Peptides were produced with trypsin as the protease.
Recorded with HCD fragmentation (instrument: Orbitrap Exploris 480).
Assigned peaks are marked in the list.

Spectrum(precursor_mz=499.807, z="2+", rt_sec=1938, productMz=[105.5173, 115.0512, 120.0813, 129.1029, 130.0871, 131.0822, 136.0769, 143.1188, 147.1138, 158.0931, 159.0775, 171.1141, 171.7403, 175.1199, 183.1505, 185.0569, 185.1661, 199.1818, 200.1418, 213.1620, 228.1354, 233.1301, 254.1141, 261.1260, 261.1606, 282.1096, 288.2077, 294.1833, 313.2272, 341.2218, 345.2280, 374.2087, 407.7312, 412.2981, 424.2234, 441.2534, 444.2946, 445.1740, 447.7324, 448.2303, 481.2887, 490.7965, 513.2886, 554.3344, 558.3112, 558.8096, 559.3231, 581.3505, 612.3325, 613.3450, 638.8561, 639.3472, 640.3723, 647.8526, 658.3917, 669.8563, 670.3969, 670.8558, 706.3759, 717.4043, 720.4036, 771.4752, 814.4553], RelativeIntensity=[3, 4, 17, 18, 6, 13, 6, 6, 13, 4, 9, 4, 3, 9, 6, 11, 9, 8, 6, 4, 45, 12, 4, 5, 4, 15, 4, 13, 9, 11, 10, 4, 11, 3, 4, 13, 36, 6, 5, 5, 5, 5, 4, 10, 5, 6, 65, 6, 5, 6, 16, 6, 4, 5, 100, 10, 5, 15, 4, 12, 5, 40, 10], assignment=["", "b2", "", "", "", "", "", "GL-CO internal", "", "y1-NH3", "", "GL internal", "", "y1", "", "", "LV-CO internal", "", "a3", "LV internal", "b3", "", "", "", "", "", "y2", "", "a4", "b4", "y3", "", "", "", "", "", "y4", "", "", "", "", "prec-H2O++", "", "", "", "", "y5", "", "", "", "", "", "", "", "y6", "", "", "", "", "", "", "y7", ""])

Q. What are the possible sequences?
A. GGLLVDVGLR [almost certain, 99%]

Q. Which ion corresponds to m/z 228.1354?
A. At m/z 228.1354: b3, corresponding to the first 3 residues (GGL), charge 1+.